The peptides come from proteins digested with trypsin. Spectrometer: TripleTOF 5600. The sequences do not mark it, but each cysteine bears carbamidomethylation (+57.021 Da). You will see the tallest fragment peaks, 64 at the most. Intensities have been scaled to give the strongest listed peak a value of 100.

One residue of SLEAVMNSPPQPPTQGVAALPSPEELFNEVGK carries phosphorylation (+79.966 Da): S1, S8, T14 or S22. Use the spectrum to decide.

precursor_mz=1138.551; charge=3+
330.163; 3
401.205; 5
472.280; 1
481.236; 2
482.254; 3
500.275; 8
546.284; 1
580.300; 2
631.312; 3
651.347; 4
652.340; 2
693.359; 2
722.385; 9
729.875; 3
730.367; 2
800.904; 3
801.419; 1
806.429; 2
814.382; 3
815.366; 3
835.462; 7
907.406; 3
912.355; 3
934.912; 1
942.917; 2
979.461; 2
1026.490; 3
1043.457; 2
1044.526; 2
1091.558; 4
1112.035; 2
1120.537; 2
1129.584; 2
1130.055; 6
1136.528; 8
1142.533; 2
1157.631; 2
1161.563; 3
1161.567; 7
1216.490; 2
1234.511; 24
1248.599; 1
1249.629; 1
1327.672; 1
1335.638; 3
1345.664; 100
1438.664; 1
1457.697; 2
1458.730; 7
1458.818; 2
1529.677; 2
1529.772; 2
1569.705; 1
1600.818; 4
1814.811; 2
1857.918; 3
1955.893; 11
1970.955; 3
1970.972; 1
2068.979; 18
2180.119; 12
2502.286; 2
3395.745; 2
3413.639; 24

The peptide is SLEAVMNS(+79.97)PPQPPTQGVAALPSPEELFNEVGK, with the modification on S8. A fit to b8 at 912.355, b11 at 1234.511 and y21 at 2180.119 is obtained with S8 and not with T14. Judged by b3 at 330.163, b4 at 401.205 and b5 at 500.275, the fit is to S8 and not to S1. Judged by b11 at 1234.511, y12 at 1345.664 and b20 at 2068.979, the fit is to S8 and not to S22.

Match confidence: 0.99
Interpreted peaks: b3 330.163, b4 401.205, internal PPTQG 481.236, b5-H2O 482.254, b5 500.275, y5 546.284, b6 631.312, y6 693.359, y13(2+) 729.875, y15(2+) 800.904, y7 806.429, b8-H3PO4 814.382, b8 912.355, b11-H3PO4 1136.528, y10 1161.567, b11-H2O 1216.490, b11 1234.511, y11 1248.599, y12-H2O 1327.672, y12 1345.664, y27(2+) 1457.697, y13 1458.730, b14 1529.677, y14 1529.772, y15 1600.818, b19-H3PO4 1857.918, b19 1955.893, b20-H3PO4 1970.972, b20 2068.979, y21 2180.119, y24 2502.286, parent 3413.639